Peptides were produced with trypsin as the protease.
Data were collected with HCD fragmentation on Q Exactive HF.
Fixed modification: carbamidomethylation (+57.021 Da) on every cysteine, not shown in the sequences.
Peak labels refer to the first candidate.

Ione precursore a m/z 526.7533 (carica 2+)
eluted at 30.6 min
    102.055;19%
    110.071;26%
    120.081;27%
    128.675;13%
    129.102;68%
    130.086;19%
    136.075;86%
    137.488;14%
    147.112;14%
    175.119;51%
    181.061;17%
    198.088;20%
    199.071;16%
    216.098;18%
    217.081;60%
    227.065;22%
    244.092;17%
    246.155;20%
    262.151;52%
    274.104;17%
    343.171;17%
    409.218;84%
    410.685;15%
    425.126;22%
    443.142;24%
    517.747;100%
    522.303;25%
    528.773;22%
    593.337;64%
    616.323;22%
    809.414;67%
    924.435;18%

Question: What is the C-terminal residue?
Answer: Arginine, written R.

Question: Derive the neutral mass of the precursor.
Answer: First m/z − 1.00728, then × 2: 1051.492 Da.

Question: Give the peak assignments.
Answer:
  175.119 y1
  246.155 y2
  409.218 y3
  522.303 y4
  593.337 y5
  809.414 y7
  924.435 y8
  244.092 b2
  227.065 b2-NH3
  443.142 b4-NH3
  216.098 a2
  517.747 precursor-H2O++
  199.071 int SE-H2O
  217.081 int SE
  102.055 E immonium
  136.075 Y immonium

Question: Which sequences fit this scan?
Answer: QDSEALYAR (confidence 99%)

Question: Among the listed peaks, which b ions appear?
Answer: b2.

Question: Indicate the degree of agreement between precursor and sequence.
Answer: The error is -1.3 ppm relative to the theoretical m/z of 526.7540.

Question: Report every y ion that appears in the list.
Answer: y1, y2, y3, y4, y5, y7 and y8.